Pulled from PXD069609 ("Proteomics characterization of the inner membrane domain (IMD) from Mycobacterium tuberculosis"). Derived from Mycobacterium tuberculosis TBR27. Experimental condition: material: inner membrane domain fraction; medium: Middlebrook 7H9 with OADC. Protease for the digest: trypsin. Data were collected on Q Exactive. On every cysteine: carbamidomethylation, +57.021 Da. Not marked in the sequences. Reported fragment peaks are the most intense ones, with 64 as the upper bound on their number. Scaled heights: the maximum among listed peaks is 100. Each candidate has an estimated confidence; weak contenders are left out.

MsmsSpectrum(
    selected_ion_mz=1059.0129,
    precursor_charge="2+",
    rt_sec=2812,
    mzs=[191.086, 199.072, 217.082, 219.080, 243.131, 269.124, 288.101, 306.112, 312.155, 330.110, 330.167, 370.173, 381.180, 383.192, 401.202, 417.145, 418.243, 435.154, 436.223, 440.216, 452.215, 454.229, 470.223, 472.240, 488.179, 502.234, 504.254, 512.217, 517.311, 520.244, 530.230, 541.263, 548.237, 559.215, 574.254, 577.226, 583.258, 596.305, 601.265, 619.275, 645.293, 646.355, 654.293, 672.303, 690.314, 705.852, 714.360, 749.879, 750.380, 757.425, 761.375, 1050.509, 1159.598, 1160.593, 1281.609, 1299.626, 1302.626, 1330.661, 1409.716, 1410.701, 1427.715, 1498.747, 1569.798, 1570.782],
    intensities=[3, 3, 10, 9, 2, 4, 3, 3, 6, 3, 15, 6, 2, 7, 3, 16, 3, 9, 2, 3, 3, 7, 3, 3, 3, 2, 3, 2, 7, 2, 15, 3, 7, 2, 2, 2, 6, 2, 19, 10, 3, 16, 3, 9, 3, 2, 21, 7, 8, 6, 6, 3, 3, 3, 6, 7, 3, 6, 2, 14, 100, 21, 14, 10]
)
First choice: SMSELAAPGNTPSLDEVRDK, 99%
Chemical formula: C87H145N25O34S | Intensity explained: 82% | Backbone bonds with an ion: 12 of 19 | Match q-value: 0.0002 | Source protein: PspA protein (pspA, P9WHP5) | Neutral mass: 2116.011 Da
Fragment matches: 1427.72 y13, 714.36 y13^2, 1498.75 y14, 601.27 b6-H2O, 646.36 y5, 417.15 b4-H2O, 330.17 int. SEL, 530.23 b5-H2O, 1569.80 y15, 1410.70 y13-NH3, 217.08 int. SE, 1570.78 y15 13C, 619.28 b6, 219.08 b2, 435.15 b4, 672.30 b7-H2O, 750.38 y14^2 13C, 548.24 b5, 749.88 y14^2, 517.31 y4, 1330.66 y12, 312.16 int. SEL-H2O, 761.38 y6, 370.17 int. PGNT, 269.12 int. PGN, 306.11 b3, 1160.59 y10 13C, 191.09 a2, 401.20 int. SELA, 199.07 int. SE-H2O, 690.31 b7, 418.24 y3, 1159.60 y10, 288.10 b3-H2O, 1050.51 prec-NH3^2, 1409.72 y13-H2O, 705.85 y13-NH3^2, 520.24 a5, 243.13 int. EL